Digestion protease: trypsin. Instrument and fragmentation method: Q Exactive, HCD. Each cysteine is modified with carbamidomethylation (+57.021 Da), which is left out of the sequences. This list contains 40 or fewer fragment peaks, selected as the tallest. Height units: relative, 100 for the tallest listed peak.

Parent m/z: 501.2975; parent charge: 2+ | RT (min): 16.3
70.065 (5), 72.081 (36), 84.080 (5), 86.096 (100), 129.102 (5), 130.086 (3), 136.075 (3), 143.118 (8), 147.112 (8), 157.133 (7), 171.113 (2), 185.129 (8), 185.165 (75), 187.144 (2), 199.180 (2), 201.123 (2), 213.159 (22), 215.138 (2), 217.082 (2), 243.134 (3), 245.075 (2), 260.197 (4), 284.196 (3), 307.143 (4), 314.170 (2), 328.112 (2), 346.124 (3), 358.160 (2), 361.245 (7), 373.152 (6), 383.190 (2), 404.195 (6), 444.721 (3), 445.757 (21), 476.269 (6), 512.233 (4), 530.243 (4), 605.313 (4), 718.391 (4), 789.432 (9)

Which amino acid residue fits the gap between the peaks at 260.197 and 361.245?
Observed difference: 101.048. Matching residue: threonine (T). Residue mass: 101.048.

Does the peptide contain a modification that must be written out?
None.

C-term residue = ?
Lysine, K.

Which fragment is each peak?
147.11 y1 +K; 260.20 y2 +I; 361.25 y3 +T; 476.27 y4 +D; 605.31 y5 +E; 718.39 y6 +L; 789.43 y7 +A; 213.16 b2 +LV; 284.20 b3 +A; 129.10 y1-H2O; 130.09 y1-NH3; 185.17 a2; 143.12 int. VA-CO; 157.13 int. AL-CO; 171.11 int. VA; 185.13 int. AL; 187.14 int. TI-CO; 215.14 int. TI; 217.08 int. DT; 243.13 int. LE; 245.08 int. ED; 314.17 int. ALE; 328.11 int. EDT-H2O; 346.12 int. EDT; 358.16 int. LED; 72.08 V immonium; 84.08 K-NH3 immonium; 86.10 L/I immonium

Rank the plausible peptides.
{"LVALEDTIK": "firm"}

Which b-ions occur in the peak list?
b2 and b3.

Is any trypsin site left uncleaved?
Zero.

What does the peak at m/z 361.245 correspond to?
m/z 361.245 is due to y3, that is, the last 3 residues (TIK), charge 1+.